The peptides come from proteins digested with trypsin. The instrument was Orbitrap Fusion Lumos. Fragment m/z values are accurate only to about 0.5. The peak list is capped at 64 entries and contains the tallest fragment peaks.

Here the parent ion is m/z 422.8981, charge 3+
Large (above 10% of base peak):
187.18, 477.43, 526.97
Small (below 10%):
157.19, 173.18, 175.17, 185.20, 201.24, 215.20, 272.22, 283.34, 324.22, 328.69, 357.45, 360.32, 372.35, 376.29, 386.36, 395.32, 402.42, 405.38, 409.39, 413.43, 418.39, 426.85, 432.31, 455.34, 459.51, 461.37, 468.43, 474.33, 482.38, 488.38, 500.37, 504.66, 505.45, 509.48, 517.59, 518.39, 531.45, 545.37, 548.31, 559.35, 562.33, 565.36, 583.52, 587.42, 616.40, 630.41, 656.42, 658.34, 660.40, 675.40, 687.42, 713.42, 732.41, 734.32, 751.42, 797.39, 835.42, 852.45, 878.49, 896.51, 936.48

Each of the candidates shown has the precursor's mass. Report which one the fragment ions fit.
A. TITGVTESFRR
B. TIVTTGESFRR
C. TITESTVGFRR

B
Matches among the b and y ions: 7 for A, 12 for B and 6 for C.

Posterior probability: 99%
Interpreted peaks:
y9(2+) 526.97
y8(2+) 477.43
a2 187.18
y7(2+) 426.85
b2 215.20
y10(2+) 583.52
y1 175.17
y7 852.45
b9 936.48
y4 565.36
y6(2+) 376.29
y6 751.42